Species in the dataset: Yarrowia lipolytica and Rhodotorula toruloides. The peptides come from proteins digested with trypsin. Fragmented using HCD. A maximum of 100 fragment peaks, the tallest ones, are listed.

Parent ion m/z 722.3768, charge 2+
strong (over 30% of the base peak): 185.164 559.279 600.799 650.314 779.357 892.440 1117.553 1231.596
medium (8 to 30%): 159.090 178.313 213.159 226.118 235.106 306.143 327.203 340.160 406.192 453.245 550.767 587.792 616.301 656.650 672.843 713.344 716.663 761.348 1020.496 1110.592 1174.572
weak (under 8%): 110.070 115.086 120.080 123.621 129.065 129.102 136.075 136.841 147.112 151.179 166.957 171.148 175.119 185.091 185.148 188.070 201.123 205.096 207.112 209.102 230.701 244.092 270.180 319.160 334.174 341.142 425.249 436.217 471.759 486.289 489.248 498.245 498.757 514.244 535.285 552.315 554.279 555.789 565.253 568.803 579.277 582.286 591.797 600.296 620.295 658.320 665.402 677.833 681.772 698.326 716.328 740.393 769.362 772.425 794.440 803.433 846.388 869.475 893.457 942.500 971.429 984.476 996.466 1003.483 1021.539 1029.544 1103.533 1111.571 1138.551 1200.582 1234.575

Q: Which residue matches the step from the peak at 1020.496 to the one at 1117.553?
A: The residue matching the gap of 97.057 is proline (P), residue mass 97.053.

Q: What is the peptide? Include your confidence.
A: {"VIGGPQIEPFSGDK": 0.99}

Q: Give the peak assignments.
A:
y1: 147.112
y3: 319.160
y4: 406.192
y6: 650.314
y7: 779.357
y8: 892.440
y9: 1020.496
y10: 1117.553
y10++: 559.279
y11: 1174.572
y11++: 587.792
y12: 1231.596
y12++: 616.301
y13++: 672.843
b2: 213.159
b3: 270.180
b4: 327.203
b6: 552.315
b7: 665.402
b8: 794.440
y1-H2O: 129.102
y7-H2O: 761.348
y10-NH3++: 550.767
y11-NH3++: 579.277
b6-NH3: 535.285
b10-NH3: 1021.539
a2: 185.164
int FS-CO: 207.112
int PQ: 226.118
int FS: 235.106
int GGPQ: 340.160
imm. F: 120.080

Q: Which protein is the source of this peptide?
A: 6-phosphogluconate dehydrogenase, decarboxylating (AAT19DRAFT_15167, A0A2T0A6H7, Rhodotorula toruloides), residues 304 to 317; the same sequence is also encoded elsewhere (other genes: 3).

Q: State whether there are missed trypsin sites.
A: None were missed.

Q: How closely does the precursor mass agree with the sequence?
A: Computed m/z 722.3775, giving -1.0 ppm error.